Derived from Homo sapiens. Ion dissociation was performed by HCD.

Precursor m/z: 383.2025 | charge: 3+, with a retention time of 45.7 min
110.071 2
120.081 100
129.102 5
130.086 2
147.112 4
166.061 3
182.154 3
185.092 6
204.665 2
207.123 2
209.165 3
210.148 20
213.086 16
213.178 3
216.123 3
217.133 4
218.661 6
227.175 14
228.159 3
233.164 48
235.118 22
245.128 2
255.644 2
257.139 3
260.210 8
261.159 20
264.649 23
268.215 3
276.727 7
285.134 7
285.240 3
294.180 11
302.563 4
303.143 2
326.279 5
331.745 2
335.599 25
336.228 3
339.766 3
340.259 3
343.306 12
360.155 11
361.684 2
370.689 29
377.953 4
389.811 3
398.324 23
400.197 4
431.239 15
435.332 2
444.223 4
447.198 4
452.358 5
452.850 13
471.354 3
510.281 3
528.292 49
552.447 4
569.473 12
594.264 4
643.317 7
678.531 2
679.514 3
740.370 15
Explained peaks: 110.071: H immonium | 120.081: F immonium | 129.102: y1-H2O | 130.086: y1-NH3 | 147.112: y1 | 185.092: int PD-CO | 207.123: int PH-CO | 213.086: int PD | 216.123: y3++ | 217.133: int FP-CO | 233.164: a2 | 235.118: int PH | 245.128: int FP | 257.139: int HF-CO | 261.159: b2 | 264.649: y4++ | 285.134: int HF | 294.180: y2 | 360.155: int FPD | 361.684: y6-H2O++ | 370.689: y6++ | 431.239: y3 | 444.223: y7++ | 447.198: int PDPH | 510.281: y4-H2O | 528.292: y4 | 594.264: int PDPHF | 643.317: y5 | 740.370: y6
Sequence: FLFPDPHFK
Conf.: 99%
Also possible: none in contention
Mods: none | Monoisotopic mass: 1146.5862 Da | Error: -0.5 ppm | Matched intensity: 66% | From protein: tRNA (guanine-N(7)-)-methyltransferase (METTL1, Q9UBP6) | Location: 159-167 | Taxon: Homo sapiens | Residues the ladder does not order: F1-L2